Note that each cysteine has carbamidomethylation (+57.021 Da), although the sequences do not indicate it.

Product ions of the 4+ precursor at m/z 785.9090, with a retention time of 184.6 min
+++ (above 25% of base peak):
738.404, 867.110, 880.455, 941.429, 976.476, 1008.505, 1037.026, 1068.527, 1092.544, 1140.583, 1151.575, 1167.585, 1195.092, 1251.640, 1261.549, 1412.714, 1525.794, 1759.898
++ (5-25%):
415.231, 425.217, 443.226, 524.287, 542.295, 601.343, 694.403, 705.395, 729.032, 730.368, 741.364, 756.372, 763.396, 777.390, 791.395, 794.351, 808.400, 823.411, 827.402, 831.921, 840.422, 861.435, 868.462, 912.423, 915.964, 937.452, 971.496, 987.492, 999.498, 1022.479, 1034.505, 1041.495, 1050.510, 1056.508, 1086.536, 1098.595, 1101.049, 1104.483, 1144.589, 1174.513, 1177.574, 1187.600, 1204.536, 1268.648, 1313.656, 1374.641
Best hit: GASGGLVPLSTQGGQAPHLGSGAASMLHQLQGR
Confidence in the match: 99%
Chemical formula: C132H218N44O43S; Monoisotopic mass: 3139.5945 Da; Mass error: +3.9 ppm; Backbone bonds with an ion: 17 of 32; Neutral mass: 3139.607 Da
Assignments: 1195.09 = y24++; 880.46 = y17++; 1037.03 = y21++; 1412.71 = y14; 867.11 = y26+++; 1151.58 = y23++; 1759.90 = y17; 1525.79 = y15; 1251.64 = y25++; 1008.51 = y20++; 1140.58 = y10; 738.40 = y6; 1092.54 = y22-NH3++; 1101.05 = y22++; 999.50 = y20-H2O++; 915.96 = y18++; 1268.65 = y12; 831.92 = y16++; 823.41 = y16-NH3++; 763.40 = y15++; 601.34 = y5; 425.22 = b6-H2O; 524.29 = b7-H2O; 443.23 = b6; 808.40 = b18++; 542.30 = b7; 415.23 = a6; 971.50 = y19-NH3++

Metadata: Species listed for the study: Homo sapiens and Toxoplasma gondii RH. Sample details: strain: RH AP2XII-1 mAID / AP2XI-2 mAID; material: infected human foreskin fibroblast cells; genotype: AP2XII-1 and AP2XI-2 conditional double knockdown (auxin-inducible degron); treatment: indole-3-acetic acid (AP2 depletion); time: 48 h; medium: DMEM with 10% fetal bovine serum. Digestion protease: trypsin. Instrument for these spectra: Q Exactive HF.